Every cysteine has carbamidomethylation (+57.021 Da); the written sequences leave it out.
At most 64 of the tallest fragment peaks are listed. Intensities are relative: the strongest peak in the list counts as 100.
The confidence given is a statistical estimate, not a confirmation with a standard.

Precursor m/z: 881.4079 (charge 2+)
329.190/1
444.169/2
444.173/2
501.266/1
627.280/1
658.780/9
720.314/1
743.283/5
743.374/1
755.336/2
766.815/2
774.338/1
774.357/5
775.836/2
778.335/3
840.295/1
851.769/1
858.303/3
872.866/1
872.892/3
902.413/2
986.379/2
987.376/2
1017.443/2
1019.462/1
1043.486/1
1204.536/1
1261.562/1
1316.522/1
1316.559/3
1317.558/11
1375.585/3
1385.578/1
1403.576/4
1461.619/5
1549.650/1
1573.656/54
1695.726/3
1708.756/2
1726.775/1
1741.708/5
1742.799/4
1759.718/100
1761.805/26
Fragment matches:
720.314: y6
1019.462: y9 +NNA
1204.536: y11 +GQ
1261.562: y12 +G
1375.585: y13 +N
1549.650: y15 +SS
501.266: b5
743.374: b8 +GGQ
774.338: y7-NH3
766.815: y15-NH3²⁺
872.892: precursor-NH3²⁺
1761.805: precursor
Proposed sequence: IVSSNGGQNNANTTNDR
Confidence: probable
Other candidates: none found
Modified residues: none
Molecular formula: C67H112N26O30
Theoretical neutral mass: 1760.8038 Da
Share of listed intensity explained: 15%
Neutral mass: 1760.801 Da
Residues the ladder does not order: I1-V2, G7-Q8, N9-A11, N12-R17

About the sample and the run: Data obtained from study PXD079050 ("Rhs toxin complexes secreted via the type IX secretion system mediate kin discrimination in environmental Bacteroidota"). The material is from Chryseobacterium nematophagum. Recorded for this sample: material: culture supernatant (secreted proteins); genotype: wild type; time: overnight culture; extract: TCA precipitation. The proteins were cleaved with trypsin. MS used: timsTOF HT.